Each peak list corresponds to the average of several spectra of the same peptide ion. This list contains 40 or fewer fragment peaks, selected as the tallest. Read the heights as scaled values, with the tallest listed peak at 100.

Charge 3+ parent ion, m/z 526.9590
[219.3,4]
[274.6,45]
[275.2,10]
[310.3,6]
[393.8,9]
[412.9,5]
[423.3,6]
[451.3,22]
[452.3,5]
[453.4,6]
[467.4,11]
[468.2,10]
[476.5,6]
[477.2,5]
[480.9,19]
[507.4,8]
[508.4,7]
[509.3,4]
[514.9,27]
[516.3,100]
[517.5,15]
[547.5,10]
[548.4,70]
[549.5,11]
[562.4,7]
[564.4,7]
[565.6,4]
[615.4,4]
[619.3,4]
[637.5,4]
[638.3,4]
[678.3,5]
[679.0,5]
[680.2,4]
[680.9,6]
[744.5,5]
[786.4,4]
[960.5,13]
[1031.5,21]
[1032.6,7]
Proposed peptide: (itraq8)-YFETDAPK(itraq8)
Probability: 99%
Modifications: an iTRAQ 8-plex tag on the N-terminus and an iTRAQ 8-plex tag on K8 | Elemental formula: C59[13C]14H111N15[15N]2O21 | Calculated monoisotopic mass: 1577.8551 Da | Explained intensity: 66% | Residues the ladder does not order: Y1-F2
Fragment annotation: y2 2+ at 274.6, y3 2+ at 310.3, b4 2+ at 423.3, y1 at 451.3, y1 iso1 at 452.3, b5 2+ at 480.9, b6 2+ at 516.3, y7-H2O 2+ at 547.5, y2 at 548.4, y2 iso1 at 549.5, b2 at 615.4, y3 at 619.3, b3 at 744.5, b5 at 960.5, b6 at 1031.5, b6 iso1 at 1032.6

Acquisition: Source organism: Arabidopsis thaliana. The method of fragmentation was CID. Fragments were measured at unit resolution, so match them within 0.5 m/z.